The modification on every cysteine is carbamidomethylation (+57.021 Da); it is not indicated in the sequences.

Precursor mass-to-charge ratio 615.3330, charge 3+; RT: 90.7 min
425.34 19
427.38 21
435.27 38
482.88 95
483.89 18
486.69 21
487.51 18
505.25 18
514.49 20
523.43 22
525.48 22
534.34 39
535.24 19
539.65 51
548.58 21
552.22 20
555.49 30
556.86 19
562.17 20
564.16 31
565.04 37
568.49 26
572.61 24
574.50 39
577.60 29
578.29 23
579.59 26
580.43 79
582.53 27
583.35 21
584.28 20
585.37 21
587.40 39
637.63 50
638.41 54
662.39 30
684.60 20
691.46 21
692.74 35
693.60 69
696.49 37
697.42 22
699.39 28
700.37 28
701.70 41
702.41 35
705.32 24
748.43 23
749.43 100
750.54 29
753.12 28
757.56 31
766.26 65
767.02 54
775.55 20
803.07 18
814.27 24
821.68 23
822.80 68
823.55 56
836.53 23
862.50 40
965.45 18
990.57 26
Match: QALEQFHQLSQVLHR(+10)
Estimated probability: 99%
Modifications: a heavy SILAC label on R15; Formula: C75[13C]6H128N22[15N]4O23; Error: +2.3 ppm; Bond coverage: 10 of 14; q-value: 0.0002; From protein: Anaphase-promoting complex subunit 2 (ANAPC2, Q9UJX6); Measured neutral mass: 1842.977 Da
Fragment annotation:
425.34 19 unassigned
427.38 21 unassigned
435.27 38 y3+
482.88 95 unassigned
483.89 18 unassigned
486.69 21 unassigned
487.51 18 unassigned
505.25 18 unassigned
514.49 20 unassigned
523.43 22 unassigned
525.48 22 unassigned
534.34 39 y4+
535.24 19 unassigned
539.65 51 unassigned
548.58 21 unassigned
552.22 20 unassigned
555.49 30 unassigned
556.86 19 unassigned
562.17 20 unassigned
564.16 31 y9++
565.04 37 unassigned
568.49 26 unassigned
572.61 24 unassigned
574.50 39 unassigned
577.60 29 unassigned
578.29 23 unassigned
579.59 26 unassigned
580.43 79 unassigned
582.53 27 unassigned
583.35 21 unassigned
584.28 20 unassigned
585.37 21 unassigned
587.40 39 unassigned
637.63 50 unassigned
638.41 54 unassigned
662.39 30 y5+
684.60 20 unassigned
691.46 21 unassigned
692.74 35 unassigned
693.60 69 unassigned
696.49 37 unassigned
697.42 22 unassigned
699.39 28 b6-H2O+
700.37 28 unassigned
701.70 41 y11++
702.41 35 unassigned
705.32 24 b12++
748.43 23 unassigned
749.43 100 y6+
750.54 29 y6+ isotope
753.12 28 unassigned
757.56 31 unassigned
766.26 65 y12++
767.02 54 unassigned
775.55 20 unassigned
803.07 18 unassigned
814.27 24 unassigned
821.68 23 unassigned
822.80 68 y13++
823.55 56 unassigned
836.53 23 unassigned
862.50 40 y7+
965.45 18 unassigned
990.57 26 y8+

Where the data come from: Organism(s): Homo sapiens. Sample details: strain: RPE-1; material: cell lysate; extract: GFP nanotrap immunoprecipitation; silac channels: GFP (light), GFP-SNX3 (medium), GFP-SNX12 (heavy). The peptides come from proteins digested with trypsin. Recorded with CID fragmentation (instrument: LTQ Orbitrap Velos). Fragment masses are of low resolution, good to about 0.5 m/z.